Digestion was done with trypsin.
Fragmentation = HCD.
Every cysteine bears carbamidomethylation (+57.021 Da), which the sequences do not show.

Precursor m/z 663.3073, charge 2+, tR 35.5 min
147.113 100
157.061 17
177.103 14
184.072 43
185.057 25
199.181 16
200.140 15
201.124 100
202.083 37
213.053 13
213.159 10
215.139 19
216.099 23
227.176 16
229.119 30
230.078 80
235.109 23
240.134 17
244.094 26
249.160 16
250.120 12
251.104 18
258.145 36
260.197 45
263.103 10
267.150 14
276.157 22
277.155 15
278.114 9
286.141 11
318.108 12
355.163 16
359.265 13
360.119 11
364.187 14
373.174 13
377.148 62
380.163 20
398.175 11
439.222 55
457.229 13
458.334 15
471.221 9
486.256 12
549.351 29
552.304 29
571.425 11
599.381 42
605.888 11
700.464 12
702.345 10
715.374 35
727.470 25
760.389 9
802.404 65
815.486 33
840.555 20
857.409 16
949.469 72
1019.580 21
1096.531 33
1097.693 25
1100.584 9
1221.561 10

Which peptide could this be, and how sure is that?
NDFFSYLYEK, 0.99

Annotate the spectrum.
[(147.113, "y1"), (230.078, "b2"), (949.469, "y7"), (802.404, "y6"), (377.148, "b3"), (439.222, "y3"), (202.083, "a2"), (258.145, "y2-18"), (715.374, "y5"), (1096.531, "y8"), (552.304, "y4"), (276.157, "y2"), (380.163, "internal FSY-18"), (364.187, "internal SYL"), (213.053, "b2-17"), (398.175, "internal FSY"), (360.119, "b3-17")]
Apparently also in the isolation window: DIGSLLKPEILK/2 at m/z 663.41, with b2 229.119, y2 260.197, b3 286.141, b4 373.174, b5 486.256, y5 599.381, y6 727.470, y7 840.555, y10 1097.693